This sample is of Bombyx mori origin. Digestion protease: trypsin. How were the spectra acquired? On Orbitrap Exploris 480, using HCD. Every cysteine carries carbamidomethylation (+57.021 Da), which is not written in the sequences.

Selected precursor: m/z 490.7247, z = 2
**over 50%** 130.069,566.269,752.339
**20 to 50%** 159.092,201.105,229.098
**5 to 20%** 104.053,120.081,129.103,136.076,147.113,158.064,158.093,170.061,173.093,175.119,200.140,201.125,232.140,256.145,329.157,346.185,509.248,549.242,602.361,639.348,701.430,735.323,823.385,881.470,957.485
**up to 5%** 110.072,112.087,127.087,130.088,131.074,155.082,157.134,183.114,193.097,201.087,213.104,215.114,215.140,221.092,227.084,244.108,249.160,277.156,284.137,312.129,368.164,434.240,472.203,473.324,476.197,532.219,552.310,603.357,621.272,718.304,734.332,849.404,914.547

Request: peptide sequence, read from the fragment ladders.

The neutral mass of the precursor (m/z 490.7247, 2+) is 979.435 Da.

From the C-terminus, the y series, with water plus one proton (19.018) as its origin:
y1 175.119: +156.101 = R
y2 232.140: +57.021 = G
y3 346.185: +114.045 = N
y4 509.248: +163.063 = Y
y5 566.269: +57.021 = G
y7 823.385: +257.116 = tentatively A + W, or E + Q, order unknown
How far from the last y ion to MH+? 157.06 = M with the terminal +26.02

b series from the N-terminal end, starting value H+ (1.007):
b1 158.064: +157.057 = M with the terminal +26.02
b2 229.098: +71.034 = A
b4 472.203: +243.105 = tentatively D + K, or D + Q, or E + N, or G + W, order unknown

The complement of y 566.269 lies 186.08 from b 229.098: W

Sequence matched: [Delta:H(2)C(2)]-MAWGYNGR (theoretical mass 979.433 Da).

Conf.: 0.90
Peak assignments: imm. M at 104.053; imm. R-NH3 at 112.087; a1 at 130.069; imm. Y at 136.076; b1 at 158.064; y1-NH3 at 158.093; imm. W at 159.092; y1 at 175.119; GY-CO internal at 193.097; a2 at 201.105; y2-NH3 at 215.114; GY internal at 221.092; b2 at 229.098; y2 at 232.140; WG internal at 244.108; y3-NH3 at 329.157; y3 at 346.185; y6-NH3 2+ at 368.164; b4 at 472.203; y4 at 509.248; y5-NH3 at 549.242; y5 at 566.269; y6-NH3 at 735.323; y7 at 823.385